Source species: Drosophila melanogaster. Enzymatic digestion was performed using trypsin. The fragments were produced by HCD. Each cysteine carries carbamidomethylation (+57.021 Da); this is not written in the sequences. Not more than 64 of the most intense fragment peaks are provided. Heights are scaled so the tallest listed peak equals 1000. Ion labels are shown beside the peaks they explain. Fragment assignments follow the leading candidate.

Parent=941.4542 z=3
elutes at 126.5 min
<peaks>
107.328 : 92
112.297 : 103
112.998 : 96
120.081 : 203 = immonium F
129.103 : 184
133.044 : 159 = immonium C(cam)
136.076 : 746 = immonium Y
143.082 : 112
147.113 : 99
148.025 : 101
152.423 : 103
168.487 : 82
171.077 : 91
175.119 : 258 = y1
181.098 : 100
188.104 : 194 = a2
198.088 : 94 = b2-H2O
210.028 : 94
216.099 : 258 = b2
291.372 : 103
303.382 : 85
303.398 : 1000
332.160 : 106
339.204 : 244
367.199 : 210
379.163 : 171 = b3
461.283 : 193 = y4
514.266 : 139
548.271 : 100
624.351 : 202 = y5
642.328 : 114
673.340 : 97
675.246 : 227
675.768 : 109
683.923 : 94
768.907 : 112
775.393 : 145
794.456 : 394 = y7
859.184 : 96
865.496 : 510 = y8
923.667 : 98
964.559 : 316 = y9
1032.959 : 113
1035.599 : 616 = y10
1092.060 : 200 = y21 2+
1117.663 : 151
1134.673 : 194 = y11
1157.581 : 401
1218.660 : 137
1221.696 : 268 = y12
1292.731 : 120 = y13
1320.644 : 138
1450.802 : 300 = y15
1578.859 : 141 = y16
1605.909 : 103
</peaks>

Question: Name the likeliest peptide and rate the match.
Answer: NTYCTFNDDIQGTASVAVAGLYASKR
Probability correct: 99%

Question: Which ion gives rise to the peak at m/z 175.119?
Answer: At m/z 175.119: y1, corresponding to the last residue (R), charge 1+.

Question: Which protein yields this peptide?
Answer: Malic enzyme (Men-b, E1JIZ4), residues 299 to 324.